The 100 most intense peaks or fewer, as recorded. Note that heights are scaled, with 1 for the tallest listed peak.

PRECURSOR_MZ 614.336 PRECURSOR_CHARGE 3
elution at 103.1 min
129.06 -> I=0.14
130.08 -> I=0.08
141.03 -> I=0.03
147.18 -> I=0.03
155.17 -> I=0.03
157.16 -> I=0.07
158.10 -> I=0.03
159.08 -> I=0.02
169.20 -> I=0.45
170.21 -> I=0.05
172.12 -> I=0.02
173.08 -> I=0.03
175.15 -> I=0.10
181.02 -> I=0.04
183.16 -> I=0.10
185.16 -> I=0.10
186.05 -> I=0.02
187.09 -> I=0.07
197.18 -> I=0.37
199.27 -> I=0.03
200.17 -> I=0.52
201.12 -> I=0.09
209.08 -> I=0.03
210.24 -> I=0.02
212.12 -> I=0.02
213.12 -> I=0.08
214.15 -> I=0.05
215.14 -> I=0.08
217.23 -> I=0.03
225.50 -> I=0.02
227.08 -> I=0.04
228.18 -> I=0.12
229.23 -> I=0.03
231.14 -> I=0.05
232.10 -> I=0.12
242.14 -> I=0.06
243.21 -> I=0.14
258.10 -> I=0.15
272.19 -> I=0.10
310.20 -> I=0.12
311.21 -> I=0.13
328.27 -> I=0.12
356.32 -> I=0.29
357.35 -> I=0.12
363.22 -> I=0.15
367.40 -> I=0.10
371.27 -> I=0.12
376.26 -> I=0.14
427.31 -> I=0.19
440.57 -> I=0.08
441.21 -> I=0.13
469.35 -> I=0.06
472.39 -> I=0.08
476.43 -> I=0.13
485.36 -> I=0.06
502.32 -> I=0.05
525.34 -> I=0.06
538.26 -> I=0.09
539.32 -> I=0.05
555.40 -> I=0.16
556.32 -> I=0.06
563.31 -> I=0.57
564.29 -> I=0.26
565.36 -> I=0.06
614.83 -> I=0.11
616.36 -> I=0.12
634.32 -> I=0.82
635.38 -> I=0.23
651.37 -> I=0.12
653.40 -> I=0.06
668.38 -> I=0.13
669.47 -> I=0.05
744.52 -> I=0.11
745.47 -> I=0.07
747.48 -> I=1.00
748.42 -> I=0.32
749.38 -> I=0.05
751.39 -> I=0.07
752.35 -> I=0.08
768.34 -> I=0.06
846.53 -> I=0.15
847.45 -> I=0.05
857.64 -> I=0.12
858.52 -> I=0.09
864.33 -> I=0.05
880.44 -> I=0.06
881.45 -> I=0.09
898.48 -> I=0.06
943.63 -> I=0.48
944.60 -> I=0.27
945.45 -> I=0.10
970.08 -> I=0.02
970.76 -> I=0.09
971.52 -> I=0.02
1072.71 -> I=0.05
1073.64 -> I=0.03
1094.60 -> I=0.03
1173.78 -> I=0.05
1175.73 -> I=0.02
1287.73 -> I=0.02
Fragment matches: 175.15 y1 +R, 232.10 y2 +G, 363.22 y3 +M, 476.43 y4 +L, 563.31 y5 +S, 634.32 y6 +A, 747.48 y7 +L, 846.53 y8 +V, 943.63 y9 +P, 472.39 y9++, 1072.71 y10 +E, 1173.78 y11 +T, 228.18 b2 +NL, 356.32 b3 +Q, 427.31 b4 +A, 555.40 b5 +Q, 668.38 b6 +I, 898.48 b8 +TE, 1094.60 b10 +PV, 157.16 y1-H2O, 215.14 y2-NH3, 616.36 y6-H2O, 651.37 b6-NH3, 752.35 b7-NH3, 881.45 b8-NH3, 200.17 a2, 328.27 a3, 556.32 b5 M+1, 564.29 y5 M+1, 635.38 y6 M+1, 669.47 b6 M+1, 748.42 y7 M+1, 847.45 y8 M+1, 944.60 y9 M+1, 1073.64 y10 M+1
Top candidate: NLQAQITEPVLASLMGR - 0.99
Modified residues: none
Chemical formula: C79H137N23O25S
Calculated mass: 1839.9877 Da
Share of listed intensity explained: 59%
Cleavages seen: 15 of 16
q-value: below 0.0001
Protein match: Acyl-acyl-carrier protein desaturase DesA2 (desA2, I7GF12)
Protein positions: 168-184
Organism: Mycolicibacterium smegmatis
Observed mass: 1839.986 Da
Residues the ladder does not order: N1-L2

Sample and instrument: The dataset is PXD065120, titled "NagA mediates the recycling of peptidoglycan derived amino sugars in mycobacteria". The origin of the sample is Mycolicibacterium smegmatis. Sample conditions: material: whole cells; medium: Middlebrook 7H9; time: mid-exponential phase (OD600 0.8); genotype: wild type. Protease for the digest: trypsin. The instrument in this experiment was Orbitrap Fusion. Fragment masses are of low resolution, good to about 0.5 m/z.